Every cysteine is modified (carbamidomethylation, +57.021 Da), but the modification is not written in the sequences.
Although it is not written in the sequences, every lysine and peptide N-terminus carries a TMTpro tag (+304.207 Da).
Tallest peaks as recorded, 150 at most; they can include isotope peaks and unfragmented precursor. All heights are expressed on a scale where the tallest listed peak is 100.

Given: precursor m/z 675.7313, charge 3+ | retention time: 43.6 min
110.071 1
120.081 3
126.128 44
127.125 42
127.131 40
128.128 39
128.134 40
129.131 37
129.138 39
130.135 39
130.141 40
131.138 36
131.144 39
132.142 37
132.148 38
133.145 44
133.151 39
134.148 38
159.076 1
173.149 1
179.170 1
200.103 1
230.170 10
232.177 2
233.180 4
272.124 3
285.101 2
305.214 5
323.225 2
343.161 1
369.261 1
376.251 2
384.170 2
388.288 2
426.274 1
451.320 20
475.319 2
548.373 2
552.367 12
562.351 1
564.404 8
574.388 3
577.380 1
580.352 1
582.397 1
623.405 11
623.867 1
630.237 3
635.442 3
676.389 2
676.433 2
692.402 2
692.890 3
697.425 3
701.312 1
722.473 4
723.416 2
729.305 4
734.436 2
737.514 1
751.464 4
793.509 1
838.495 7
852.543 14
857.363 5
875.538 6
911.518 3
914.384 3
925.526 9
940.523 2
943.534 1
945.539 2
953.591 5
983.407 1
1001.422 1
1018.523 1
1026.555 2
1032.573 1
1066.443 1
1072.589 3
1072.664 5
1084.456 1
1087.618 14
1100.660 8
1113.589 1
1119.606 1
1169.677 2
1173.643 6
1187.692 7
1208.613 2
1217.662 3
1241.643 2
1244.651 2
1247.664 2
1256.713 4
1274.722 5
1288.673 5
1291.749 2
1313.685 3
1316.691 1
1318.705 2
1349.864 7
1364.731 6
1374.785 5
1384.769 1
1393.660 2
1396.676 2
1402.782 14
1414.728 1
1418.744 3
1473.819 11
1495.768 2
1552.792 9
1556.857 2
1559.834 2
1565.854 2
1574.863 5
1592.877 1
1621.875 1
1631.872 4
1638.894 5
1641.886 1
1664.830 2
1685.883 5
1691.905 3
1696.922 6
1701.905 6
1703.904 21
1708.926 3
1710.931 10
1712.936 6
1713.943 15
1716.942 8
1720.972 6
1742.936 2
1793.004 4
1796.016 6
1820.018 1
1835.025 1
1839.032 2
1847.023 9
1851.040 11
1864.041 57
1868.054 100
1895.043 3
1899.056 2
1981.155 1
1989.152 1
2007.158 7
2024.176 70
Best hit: KDTFSSQATK (99%)
Elemental formula: C71[13C]21H152N16[15N]6O27; Monoisotopic mass: 2024.1724 Da; Matched intensity: 59%; Backbone bonds with an ion: 9 of 9; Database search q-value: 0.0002; Residues the ladder does not order: none
Labelled peaks: 120.081 immonium F, 126.128 reporter, 127.125 reporter, 127.131 reporter, 128.128 reporter, 128.134 reporter, 129.131 reporter, 129.138 reporter, 130.135 reporter, 130.141 reporter, 131.138 reporter, 131.144 reporter, 132.142 reporter, 132.148 reporter, 133.145 reporter, 133.151 reporter, 134.148 reporter, 305.214 whole tag, 369.261 b1^2+, 451.320 y1, 552.367 y2, 623.405 y3, 692.890 b7-H2O^2+, 734.436 y4-NH3, 737.514 b1, 751.464 y4, 838.495 y5, 852.543 b2, 925.526 y6, 953.591 b3, 1072.589 y7, 1072.664 a4, 1100.660 b4, 1169.677 b5-H2O, 1173.643 y8, 1187.692 b5, 1256.713 b6-H2O, 1274.722 b6, 1288.673 y9, 1374.785 a7, 1384.769 b7-H2O, 1402.782 b7, 1473.819 b8, 1556.857 b9-H2O, 1574.863 b9

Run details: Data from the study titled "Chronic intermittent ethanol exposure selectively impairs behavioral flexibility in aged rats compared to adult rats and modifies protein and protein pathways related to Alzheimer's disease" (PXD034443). The sample was obtained from Rattus norvegicus. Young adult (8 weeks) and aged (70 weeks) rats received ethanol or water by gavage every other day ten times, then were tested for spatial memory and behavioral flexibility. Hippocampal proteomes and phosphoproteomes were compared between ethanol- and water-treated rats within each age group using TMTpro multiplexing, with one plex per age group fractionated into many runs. The sample: material: hippocampus; time: young adult (8 weeks old at start); tmt mix: ethanol gavage and water gavage rats; fraction: 12. Digested with trypsin. Acquired on Q Exactive HF.